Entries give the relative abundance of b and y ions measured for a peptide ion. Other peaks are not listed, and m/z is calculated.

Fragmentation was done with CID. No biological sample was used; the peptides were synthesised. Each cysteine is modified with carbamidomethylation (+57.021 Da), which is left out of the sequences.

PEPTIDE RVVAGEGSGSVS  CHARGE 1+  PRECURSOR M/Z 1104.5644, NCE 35
productMz:355.2452 rel:1 ann:b(3),
productMz:426.2823 rel:3 ann:b(4),
productMz:483.3038 rel:11 ann:b(5),
productMz:612.3464 rel:100 ann:b(6),
productMz:669.3679 rel:6 ann:b(7),
productMz:679.2893 rel:4 ann:y(8),
productMz:750.3264 rel:2 ann:y(9),
productMz:756.3999 rel:7 ann:b(8),
productMz:813.4213 rel:10 ann:b(9),
productMz:849.3948 rel:1 ann:y(10),
productMz:900.4534 rel:24 ann:b(10),
productMz:999.5218 rel:64 ann:b(11)

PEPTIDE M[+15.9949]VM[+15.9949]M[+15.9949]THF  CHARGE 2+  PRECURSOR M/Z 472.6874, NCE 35
productMz:166.0863 rel:18 ann:y(1),
productMz:247.1111 rel:29 ann:b(2),
productMz:303.1452 rel:26 ann:y(2),
productMz:349.6355 rel:9 ann:y(5)++,
productMz:390.1479 rel:74 ann:b(6)++,
productMz:394.1465 rel:26 ann:b(3),
productMz:399.1697 rel:26 ann:y(6)++,
productMz:404.1928 rel:18 ann:y(3),
productMz:541.1819 rel:9 ann:b(4),
productMz:551.2283 rel:32 ann:y(4),
productMz:642.2296 rel:6 ann:b(5),
productMz:698.2637 rel:100 ann:y(5),
productMz:779.2885 rel:9 ann:b(6),
productMz:797.3320 rel:15 ann:y(6)

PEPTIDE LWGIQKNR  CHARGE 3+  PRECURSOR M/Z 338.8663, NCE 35
productMz:273.1613 rel:3 ann:y(4)++,
productMz:289.1619 rel:2 ann:y(2),
productMz:300.1707 rel:19 ann:b(2),
productMz:329.7034 rel:2 ann:y(5)++,
productMz:357.1921 rel:1 ann:b(3),
productMz:358.2141 rel:100 ann:y(6)++,
productMz:417.2568 rel:3 ann:y(3),
productMz:451.2538 rel:96 ann:y(7)++,
productMz:545.3154 rel:3 ann:y(4)

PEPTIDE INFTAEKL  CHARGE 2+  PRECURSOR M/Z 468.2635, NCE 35
productMz:228.1343 rel:44 ann:b(2),
productMz:260.1969 rel:11 ann:y(2),
productMz:354.7000 rel:7 ann:y(6)++,
productMz:375.2027 rel:21 ann:b(3),
productMz:389.2395 rel:11 ann:y(3),
productMz:402.7162 rel:42 ann:b(7)++,
productMz:411.7214 rel:13 ann:y(7)++,
productMz:460.2766 rel:86 ann:y(4),
productMz:476.2504 rel:2 ann:b(4),
productMz:547.2875 rel:4 ann:b(5),
productMz:561.3243 rel:35 ann:y(5),
productMz:676.3301 rel:11 ann:b(6),
productMz:708.3926 rel:100 ann:y(6),
productMz:804.4250 rel:22 ann:b(7),
productMz:822.4356 rel:18 ann:y(7)